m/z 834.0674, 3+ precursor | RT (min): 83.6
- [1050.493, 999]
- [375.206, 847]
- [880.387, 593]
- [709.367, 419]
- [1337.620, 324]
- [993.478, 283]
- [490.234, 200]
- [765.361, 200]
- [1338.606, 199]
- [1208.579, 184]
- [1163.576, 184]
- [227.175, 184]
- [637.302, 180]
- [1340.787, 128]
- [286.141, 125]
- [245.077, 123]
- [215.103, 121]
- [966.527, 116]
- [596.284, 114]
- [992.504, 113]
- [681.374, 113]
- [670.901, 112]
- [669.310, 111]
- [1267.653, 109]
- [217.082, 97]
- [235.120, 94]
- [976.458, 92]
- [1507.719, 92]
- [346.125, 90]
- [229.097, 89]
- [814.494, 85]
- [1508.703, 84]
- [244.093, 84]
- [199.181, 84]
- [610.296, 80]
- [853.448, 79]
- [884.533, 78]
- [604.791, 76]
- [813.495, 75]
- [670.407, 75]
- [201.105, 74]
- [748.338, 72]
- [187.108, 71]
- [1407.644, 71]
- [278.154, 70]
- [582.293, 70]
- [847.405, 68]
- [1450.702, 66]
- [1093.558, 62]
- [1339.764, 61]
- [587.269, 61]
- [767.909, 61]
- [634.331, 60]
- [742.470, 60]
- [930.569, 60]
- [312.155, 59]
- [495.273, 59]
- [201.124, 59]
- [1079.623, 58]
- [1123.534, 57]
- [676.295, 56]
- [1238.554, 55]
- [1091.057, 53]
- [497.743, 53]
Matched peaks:
m/z 187.108: a2
m/z 215.103: b2
m/z 217.082: internal-TD
m/z 235.120: internal-PH
m/z 244.093: internal-DQ
m/z 245.077: internal-DE
m/z 278.154: y2
m/z 286.141: internal-GLD
m/z 346.125: internal-TDE
m/z 375.206: y3
m/z 490.234: y4
m/z 495.273: internal-FPHL
m/z 582.293: y10^2
m/z 596.284: b5
m/z 604.791: b10^2
m/z 637.302: y5
m/z 669.310: b11^2
m/z 681.374: a6
m/z 709.367: b6
m/z 748.338: y6-17
m/z 765.361: y6
m/z 880.387: y7
m/z 992.504: b8
m/z 993.478: y8
m/z 1050.493: y9
m/z 1093.558: b9
m/z 1163.576: y10
m/z 1208.579: b10
m/z 1337.620: b11
m/z 1407.644: y12
m/z 1450.702: b12
m/z 1507.719: b13
m/z 1508.703: y13
Possible identities:
* VDFPHLPWTDELGLDQFDPMK	almost certain, 99%
Modified residues: none | Monoisotopic mass: 2499.1780 Da | Intensity explained: 72% | Protein match: Paramyosin (PSYICH_LOCUS13448, A0A9P0GJG3) | Residues: 42-62 | Protein's organism: Psylliodes chrysocephalus | Order not fixed by the main ion series: V1-D2, F3-H5, P7-W8, M20-K21

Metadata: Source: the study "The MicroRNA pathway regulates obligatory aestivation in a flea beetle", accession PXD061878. Biological source: Psylliodes chrysocephalus. Proteolysis: trypsin. The instrument was Q Exactive, and the fragmentation method was HCD.